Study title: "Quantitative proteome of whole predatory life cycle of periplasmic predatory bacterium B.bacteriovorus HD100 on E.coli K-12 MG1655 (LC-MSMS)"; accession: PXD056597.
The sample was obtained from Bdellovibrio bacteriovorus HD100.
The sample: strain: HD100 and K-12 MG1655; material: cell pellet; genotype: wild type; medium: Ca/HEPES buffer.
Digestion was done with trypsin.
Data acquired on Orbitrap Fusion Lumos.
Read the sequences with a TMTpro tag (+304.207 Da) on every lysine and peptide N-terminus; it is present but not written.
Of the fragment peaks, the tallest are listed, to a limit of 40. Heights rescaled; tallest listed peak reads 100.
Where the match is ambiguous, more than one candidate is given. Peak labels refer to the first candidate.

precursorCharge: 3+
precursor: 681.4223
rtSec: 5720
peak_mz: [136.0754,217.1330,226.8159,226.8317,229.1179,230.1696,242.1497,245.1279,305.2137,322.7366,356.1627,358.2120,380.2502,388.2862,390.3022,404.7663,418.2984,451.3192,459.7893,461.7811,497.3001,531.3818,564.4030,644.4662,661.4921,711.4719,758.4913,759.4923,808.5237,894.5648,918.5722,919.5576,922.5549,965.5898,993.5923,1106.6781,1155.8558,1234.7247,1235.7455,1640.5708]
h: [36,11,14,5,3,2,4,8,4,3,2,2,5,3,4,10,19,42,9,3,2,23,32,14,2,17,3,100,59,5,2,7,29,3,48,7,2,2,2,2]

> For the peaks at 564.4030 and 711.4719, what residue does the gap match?
A residue mass of 147.0684, that of phenylalanine (F), matches the observed gap of 147.0689.

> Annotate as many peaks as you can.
{"y(1)": 451.3192, "y(2)": 564.4030, "y(3)": 711.4719, "y(4)": 808.5237, "y(4)²⁺": 404.7663, "b(1)": 418.2984, "b(2)": 531.3818, "b(3)": 644.4662, "b(4)": 759.4923, "b(5)": 922.5549, "b(6)": 993.5923, "b(7)": 1106.6781, "b(8)": 1234.7247, "y(5)-NH3": 919.5576, "a(1)": 390.3022, "a(5)": 894.5648, "int. PF-CO": 217.1330, "int. LD": 229.1179, "int. IQ": 242.1497, "int. PF": 245.1279, "int. PFL": 358.2120, "imm Y": 136.0754, "cleaved tag": 305.2137}

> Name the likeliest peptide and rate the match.
LLLDYAIQPFLK 0.99

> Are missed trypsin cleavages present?
Zero missed sites.

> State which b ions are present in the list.
b1, b2, b3, b4, b5, b6, b7 and b8.